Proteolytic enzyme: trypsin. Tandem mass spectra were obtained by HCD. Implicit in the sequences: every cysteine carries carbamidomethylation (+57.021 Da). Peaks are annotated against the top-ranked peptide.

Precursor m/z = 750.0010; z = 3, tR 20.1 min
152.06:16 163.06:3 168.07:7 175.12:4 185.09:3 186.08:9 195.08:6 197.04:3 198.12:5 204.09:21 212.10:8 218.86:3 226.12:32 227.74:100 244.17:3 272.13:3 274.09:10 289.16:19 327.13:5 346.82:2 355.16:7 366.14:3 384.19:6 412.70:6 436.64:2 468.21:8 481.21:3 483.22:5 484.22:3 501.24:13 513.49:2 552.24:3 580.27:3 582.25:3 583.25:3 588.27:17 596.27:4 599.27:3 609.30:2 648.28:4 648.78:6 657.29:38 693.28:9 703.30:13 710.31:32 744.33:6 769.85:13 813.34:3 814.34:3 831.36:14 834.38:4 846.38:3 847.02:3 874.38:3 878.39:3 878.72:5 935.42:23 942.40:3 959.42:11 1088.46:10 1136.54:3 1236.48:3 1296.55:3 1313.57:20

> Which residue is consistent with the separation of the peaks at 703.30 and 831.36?
A difference of 128.06 is observed; it matches glutamine (Q), residue mass 128.06.

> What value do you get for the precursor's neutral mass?
In daltons, 2246.981, from (m/z − 1.00728) × 3.

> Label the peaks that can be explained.
y1: 175.12
y2: 289.16
y4: 501.24
y5: 588.27
y6: 703.30
y7: 831.36
y8: 959.42
y9: 1088.46
y11: 1313.57
y11++: 657.29
y13++: 769.85
b2: 212.10
b3: 327.13
b6: 582.25
b7: 710.31
b9: 935.42
y2-NH3: 272.13
y4-NH3: 484.22
y7-H2O: 813.34
y8-NH3: 942.40
y11-NH3: 1296.55
y11-H2O++: 648.28
y11-NH3++: 648.78
b2-NH3: 195.08
b7-NH3: 693.28
precursor-NH3+++: 744.33
internal-PS: 185.09
internal-QP-CO: 198.12
internal-QP: 226.12
internal-PQE: 355.16
internal-PSAQ: 384.19
internal-QPQE: 483.22
internal-PQPQE: 580.27
internal-PSAQPQ: 609.30

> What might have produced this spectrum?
{"NPDPSAQPQPQEQQDSPDNR": "99%"}

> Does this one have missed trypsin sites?
Zero.

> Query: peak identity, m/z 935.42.
The ion b9 gives the peak at m/z 935.42; it corresponds to the first 9 residues (NPDPSAQPQ), charge 1+.